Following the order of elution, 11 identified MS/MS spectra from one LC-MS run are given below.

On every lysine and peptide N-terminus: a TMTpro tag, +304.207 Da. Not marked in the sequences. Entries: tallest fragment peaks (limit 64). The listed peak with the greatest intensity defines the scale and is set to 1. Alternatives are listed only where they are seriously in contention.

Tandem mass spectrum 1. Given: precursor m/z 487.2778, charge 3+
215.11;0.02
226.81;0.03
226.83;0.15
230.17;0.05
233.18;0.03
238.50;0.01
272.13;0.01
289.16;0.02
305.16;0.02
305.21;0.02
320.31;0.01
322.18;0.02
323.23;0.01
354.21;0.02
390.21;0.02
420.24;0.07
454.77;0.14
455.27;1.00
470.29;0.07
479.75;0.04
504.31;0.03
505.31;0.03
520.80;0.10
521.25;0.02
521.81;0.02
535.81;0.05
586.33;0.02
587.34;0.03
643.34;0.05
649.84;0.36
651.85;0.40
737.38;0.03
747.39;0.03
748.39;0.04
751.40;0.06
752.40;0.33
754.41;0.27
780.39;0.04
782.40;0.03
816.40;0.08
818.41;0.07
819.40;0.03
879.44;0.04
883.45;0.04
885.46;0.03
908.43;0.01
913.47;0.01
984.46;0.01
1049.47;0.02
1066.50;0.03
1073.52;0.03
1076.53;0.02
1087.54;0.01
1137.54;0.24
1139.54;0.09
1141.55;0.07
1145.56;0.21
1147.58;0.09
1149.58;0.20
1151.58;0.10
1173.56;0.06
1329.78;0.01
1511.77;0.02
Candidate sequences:
- DKSMTGGR [fairly confident, 90%]
Fragment annotation:
mz,ion
215.11,y2-NH3
272.13,y3-NH3
289.16,y3
305.21,whole tag
390.21,y4
420.24,b1
470.29,b3^2
520.80,y7^2
521.25,y5
535.81,b4^2
586.33,b5^2
643.34,b7^2

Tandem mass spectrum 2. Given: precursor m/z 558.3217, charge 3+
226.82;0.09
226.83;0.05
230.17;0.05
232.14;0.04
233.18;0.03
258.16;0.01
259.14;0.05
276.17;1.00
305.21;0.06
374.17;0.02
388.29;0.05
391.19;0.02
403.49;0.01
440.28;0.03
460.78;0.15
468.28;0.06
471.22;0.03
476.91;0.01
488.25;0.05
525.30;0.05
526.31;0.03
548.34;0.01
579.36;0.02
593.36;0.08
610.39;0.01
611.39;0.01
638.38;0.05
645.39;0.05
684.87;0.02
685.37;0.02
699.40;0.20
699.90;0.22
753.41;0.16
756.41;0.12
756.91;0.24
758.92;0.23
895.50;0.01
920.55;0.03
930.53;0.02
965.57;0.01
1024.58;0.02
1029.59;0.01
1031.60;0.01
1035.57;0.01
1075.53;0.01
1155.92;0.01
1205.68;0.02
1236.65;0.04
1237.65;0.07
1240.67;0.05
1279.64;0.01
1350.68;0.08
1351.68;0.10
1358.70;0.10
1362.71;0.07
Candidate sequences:
- YGIDKPDTR [confident, 99%]
Fragment annotation:
mz,ion
258.16,y2-H2O
259.14,y2-NH3
276.17,y2
305.21,whole tag
374.17,y3-NH3
391.19,y3
440.28,a1
460.78,y5^2
468.28,b1
471.22,y4-NH3
488.25,y4
525.30,b2
548.34,int(DK)
593.36,b5^2
610.39,a3
638.38,b3
645.39,int(DKP)
699.40,b7^2
699.90,b7^2+i
753.41,b4
920.55,y5
1035.57,y6
1205.68,y8

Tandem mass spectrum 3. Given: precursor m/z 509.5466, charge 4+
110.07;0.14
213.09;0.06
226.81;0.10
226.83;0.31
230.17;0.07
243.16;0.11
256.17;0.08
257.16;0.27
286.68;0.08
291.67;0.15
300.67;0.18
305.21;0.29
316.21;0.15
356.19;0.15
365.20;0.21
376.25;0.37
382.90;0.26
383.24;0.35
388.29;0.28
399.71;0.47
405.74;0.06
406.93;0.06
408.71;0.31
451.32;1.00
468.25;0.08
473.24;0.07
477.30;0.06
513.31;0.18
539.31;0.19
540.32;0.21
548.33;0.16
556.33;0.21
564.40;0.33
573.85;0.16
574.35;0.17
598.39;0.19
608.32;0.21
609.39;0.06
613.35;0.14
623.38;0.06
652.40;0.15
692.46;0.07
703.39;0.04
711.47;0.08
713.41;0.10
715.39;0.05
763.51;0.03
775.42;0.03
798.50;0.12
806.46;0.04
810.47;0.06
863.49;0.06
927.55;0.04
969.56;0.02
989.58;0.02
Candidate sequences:
- STDAKNPDFK [confident, 99%]
Fragment annotation:
mz,ion
305.21,whole tag
405.74,y4^2
451.32,y1
556.33,b5^2
598.39,y2
608.32,b3
613.35,b6^2
713.41,y3
810.47,y4

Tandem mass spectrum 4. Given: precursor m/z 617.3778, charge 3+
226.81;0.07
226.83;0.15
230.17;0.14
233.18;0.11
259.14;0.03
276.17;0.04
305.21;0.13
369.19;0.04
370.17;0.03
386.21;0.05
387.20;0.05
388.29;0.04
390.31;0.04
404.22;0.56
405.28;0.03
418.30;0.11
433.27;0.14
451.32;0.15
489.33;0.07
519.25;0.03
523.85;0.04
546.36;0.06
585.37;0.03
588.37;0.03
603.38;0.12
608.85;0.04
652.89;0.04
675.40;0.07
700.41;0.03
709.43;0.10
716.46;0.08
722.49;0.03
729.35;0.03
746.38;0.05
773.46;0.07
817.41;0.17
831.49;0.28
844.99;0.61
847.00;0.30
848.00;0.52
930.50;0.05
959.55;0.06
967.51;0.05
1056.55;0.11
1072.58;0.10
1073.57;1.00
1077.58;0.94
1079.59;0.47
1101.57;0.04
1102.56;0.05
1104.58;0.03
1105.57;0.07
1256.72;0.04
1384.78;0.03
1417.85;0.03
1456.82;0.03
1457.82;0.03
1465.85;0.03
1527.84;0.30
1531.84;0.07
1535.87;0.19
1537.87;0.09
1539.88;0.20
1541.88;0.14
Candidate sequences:
- QLEEYKK [fairly confident, 90%]
Fragment annotation:
mz,ion
305.21,whole tag
405.28,a1
433.27,b1
451.32,y1
523.85,y3^2
546.36,b2
588.37,y4^2
652.89,y5^2
675.40,b3
700.41,b6^2
709.43,y6^2
967.51,b5
1417.85,y6
Likely interfering peptide: LANLDQTR/2 at m/z 617.86, with y2 276.17, y3 404.22, b2 489.33, y4 519.25, b3 603.38, b4 716.46, y6 746.38, y7 817.41, b5 831.49, b6 959.55

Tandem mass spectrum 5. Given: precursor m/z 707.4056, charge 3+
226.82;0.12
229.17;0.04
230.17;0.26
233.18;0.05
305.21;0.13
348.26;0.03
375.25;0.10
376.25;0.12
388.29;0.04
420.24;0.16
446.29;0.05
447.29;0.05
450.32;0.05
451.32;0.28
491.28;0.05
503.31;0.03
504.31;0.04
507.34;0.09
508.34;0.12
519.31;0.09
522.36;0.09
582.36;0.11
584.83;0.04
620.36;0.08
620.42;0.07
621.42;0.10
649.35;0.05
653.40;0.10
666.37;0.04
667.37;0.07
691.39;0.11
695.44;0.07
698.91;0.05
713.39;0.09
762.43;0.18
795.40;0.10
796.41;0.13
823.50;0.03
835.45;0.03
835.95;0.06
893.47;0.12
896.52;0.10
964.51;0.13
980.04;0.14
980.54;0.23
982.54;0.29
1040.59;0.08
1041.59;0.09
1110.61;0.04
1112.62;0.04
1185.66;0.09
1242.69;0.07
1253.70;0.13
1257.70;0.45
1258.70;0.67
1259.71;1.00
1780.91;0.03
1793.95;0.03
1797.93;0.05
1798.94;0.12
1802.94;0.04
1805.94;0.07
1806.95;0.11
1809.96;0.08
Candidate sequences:
- GEMKNEQLMK [fairly confident, 90%]
Fragment annotation:
mz,ion
305.21,whole tag
451.32,y1
491.28,b2
582.36,y2
584.83,b5^2
649.35,b6^2
695.44,y3
713.39,b7^2
823.50,y4
835.45,b9^2
835.95,b9^2+i

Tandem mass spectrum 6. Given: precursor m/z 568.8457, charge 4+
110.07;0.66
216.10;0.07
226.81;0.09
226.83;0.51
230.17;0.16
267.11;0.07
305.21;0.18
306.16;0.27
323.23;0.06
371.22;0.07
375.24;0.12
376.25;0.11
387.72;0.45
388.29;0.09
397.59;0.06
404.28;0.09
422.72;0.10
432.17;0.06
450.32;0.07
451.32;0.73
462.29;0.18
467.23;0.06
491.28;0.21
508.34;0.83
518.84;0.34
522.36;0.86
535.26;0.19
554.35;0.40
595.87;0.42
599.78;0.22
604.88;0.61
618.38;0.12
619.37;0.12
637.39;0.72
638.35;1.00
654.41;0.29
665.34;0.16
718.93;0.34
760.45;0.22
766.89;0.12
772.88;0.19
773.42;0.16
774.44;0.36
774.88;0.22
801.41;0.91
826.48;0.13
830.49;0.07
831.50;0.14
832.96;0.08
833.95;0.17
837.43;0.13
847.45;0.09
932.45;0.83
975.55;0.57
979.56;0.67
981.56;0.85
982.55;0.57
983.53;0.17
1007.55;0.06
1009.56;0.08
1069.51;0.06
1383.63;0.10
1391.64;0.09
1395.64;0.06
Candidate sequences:
- EKGIATVETNVAK [confident, 98%]
Fragment annotation:
mz,ion
305.21,whole tag
451.32,y1
462.29,b3^2
518.84,b4^2
522.36,y2
554.35,b5^2
595.87,b6-H2O^2
604.88,b6^2
654.41,b7^2
718.93,b8^2
760.45,b9-H2O^2
826.48,b10^2
Likely interfering peptide: AFDYMHEGK/3 at m/z 569.30, with y2 508.34, y3 637.39, b3 638.35, y4 774.44, b4 801.41, b5 932.45, b6 1069.51

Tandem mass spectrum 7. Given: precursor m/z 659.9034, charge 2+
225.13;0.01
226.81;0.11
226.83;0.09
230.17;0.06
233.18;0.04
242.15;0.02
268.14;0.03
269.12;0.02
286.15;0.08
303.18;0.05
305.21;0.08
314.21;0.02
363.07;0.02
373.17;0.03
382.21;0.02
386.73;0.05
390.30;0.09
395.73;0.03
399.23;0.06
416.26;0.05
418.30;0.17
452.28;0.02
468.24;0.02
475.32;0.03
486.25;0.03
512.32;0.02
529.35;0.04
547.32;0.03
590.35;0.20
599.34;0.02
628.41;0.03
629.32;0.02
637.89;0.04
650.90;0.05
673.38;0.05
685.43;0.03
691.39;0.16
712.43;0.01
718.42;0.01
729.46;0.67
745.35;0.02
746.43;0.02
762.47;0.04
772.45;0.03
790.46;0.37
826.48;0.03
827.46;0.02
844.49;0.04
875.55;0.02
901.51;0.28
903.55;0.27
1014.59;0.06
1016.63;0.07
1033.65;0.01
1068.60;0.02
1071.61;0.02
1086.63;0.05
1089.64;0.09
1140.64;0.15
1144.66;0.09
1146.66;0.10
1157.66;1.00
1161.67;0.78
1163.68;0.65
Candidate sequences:
- IGDTVIIQR [confident, 99%]
Fragment annotation:
mz,ion
242.15,int(IQ)
286.15,y2-NH3
303.18,y2
305.21,whole tag
314.21,int(TVI)
373.17,int(GDTV)
390.30,a1
399.23,y3-NH3
416.26,y3
418.30,b1
475.32,b2
512.32,y4-NH3
529.35,y4
590.35,b3
628.41,y5
650.90,precursor-H2O^2
673.38,b4-H2O
691.39,b4
712.43,y6-NH3
729.46,y6
762.47,a5
772.45,b5-H2O
790.46,b5
826.48,y7-H2O
827.46,y7-NH3
844.49,y7
875.55,a6
901.51,y8
903.55,b6
1016.63,b7

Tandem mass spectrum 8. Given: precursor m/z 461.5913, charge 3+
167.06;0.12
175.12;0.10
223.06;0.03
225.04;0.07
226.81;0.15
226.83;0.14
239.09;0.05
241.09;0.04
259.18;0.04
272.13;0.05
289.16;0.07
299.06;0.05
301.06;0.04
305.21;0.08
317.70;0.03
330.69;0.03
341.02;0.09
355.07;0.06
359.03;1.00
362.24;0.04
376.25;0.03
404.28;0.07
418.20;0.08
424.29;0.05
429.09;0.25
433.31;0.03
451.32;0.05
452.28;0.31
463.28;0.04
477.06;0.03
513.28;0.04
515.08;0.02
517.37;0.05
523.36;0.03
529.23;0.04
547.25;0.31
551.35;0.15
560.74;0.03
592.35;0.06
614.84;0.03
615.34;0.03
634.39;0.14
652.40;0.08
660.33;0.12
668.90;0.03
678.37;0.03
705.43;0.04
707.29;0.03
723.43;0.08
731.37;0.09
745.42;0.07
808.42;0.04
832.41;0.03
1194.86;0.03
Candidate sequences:
- FVTAIEENR [confident, 99%]
Fragment annotation:
mz,ion
175.12,y1
272.13,y2-NH3
289.16,y2
305.21,whole tag
418.20,y3
424.29,a1
452.28,b1
523.36,a2
529.23,y4-H2O
547.25,y4
551.35,b2
634.39,b3-H2O
652.40,b3
660.33,y5
705.43,b4-H2O
723.43,b4
731.37,y6
832.41,y7

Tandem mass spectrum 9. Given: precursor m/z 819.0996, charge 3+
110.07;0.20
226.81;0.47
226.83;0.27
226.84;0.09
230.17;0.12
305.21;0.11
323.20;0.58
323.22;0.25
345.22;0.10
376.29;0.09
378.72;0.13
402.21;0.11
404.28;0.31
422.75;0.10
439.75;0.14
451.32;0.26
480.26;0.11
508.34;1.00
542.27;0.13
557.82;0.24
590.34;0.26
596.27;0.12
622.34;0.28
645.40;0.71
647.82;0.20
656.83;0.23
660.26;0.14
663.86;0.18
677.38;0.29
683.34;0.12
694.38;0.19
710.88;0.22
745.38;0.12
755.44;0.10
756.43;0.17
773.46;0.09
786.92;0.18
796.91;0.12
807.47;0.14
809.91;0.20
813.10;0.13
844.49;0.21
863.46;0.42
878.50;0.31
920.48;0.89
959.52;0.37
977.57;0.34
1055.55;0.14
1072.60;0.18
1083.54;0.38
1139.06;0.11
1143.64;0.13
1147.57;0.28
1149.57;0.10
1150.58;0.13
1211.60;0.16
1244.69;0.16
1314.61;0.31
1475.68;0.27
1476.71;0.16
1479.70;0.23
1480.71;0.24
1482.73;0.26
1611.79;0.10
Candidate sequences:
- VADSWGYQTALDAQHGK [confident, 99%]
Fragment annotation:
mz,ion
110.07,immonium H
305.21,whole tag
323.20,y3^2
376.29,a1
378.72,y4-NH3^2
404.28,b1
422.75,y5^2
451.32,y1
480.26,y6^2
508.34,y2
590.34,b3
645.40,y3
677.38,b4
755.44,y4-H2O
756.43,y4-NH3
773.46,y4
813.10,precursor-H2O^3
844.49,y5
863.46,b5
920.48,b6
959.52,y6
1055.55,a7
1072.60,y7
1083.54,b7
1143.64,y8
1211.60,b8
1244.69,y9
1611.79,b12

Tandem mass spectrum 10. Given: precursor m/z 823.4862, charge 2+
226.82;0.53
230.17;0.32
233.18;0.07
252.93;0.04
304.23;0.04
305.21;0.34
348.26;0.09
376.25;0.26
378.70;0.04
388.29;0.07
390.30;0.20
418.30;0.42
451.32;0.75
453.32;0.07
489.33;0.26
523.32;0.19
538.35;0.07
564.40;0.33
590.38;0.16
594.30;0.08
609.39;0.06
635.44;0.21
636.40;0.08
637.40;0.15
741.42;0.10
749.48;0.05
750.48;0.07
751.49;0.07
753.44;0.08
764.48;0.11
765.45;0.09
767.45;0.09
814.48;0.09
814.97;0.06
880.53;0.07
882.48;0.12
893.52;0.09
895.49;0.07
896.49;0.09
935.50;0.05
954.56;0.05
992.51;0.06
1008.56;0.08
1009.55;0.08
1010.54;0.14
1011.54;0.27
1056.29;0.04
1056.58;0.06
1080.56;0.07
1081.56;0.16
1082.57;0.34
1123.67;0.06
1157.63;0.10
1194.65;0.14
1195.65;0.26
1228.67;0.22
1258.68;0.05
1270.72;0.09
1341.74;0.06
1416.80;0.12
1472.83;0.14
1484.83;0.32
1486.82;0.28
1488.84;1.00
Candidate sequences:
- IATYEEALK [confident, 99%]
Fragment annotation:
mz,ion
305.21,whole tag
390.30,a1
418.30,b1
451.32,y1
489.33,b2
564.40,y2
590.38,b3
635.44,y3
753.44,b4
764.48,y4
814.48,precursor-H2O^2
814.97,precursor-NH3^2
882.48,b5
893.52,y5
1011.54,b6
1056.58,y6
1082.57,b7
1157.63,y7
1195.65,b8
1228.67,y8
Likely interfering peptide: SSDVLEGFGK/2 at m/z 823.96, with b3 594.30, b6 935.50, y6 954.56, b7 992.51

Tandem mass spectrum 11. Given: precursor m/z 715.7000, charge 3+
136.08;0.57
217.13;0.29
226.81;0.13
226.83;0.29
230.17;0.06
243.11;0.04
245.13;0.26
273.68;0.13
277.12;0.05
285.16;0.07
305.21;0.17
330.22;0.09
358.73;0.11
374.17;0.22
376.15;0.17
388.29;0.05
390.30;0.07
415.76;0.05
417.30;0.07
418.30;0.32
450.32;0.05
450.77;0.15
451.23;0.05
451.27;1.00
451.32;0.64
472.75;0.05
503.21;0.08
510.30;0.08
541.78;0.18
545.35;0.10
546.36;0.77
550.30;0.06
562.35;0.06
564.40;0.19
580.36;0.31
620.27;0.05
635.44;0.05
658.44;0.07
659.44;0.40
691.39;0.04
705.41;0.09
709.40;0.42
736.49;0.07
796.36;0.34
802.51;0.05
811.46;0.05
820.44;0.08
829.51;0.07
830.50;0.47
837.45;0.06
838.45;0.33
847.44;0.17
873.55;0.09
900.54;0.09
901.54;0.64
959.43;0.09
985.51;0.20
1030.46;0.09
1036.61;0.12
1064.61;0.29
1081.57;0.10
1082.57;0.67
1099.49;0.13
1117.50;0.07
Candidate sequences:
- NMMDYASYETALK [confident, 99%]
Fragment annotation:
mz,ion
136.08,immonium Y
305.21,whole tag
451.32,y1
550.30,b2
564.40,y2
635.44,y3
736.49,y4
796.36,b4
959.43,b5
1030.46,b6
1099.49,b7-H2O
1117.50,b7
Likely interfering peptide: IQIGNAYPFEEEK/3 at m/z 716.06, with b2 546.36, y2 580.36, b3 659.44, y3 709.40, b5 830.50, y4 838.45, b6 901.54, y5 985.51, b7 1064.61, y6 1082.57

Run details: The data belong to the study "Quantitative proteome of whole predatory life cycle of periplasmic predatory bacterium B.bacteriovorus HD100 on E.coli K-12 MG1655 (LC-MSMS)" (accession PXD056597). Source organism: Bdellovibrio bacteriovorus HD100. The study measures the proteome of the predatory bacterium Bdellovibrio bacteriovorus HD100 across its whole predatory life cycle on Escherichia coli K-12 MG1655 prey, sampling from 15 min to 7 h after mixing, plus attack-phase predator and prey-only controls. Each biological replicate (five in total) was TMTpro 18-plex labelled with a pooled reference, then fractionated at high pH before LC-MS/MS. Sample conditions: strain: HD100 and K-12 MG1655; material: cell pellet; genotype: wild type; medium: Ca/HEPES buffer. Protein cleavage by trypsin. Acquired on Orbitrap Fusion Lumos.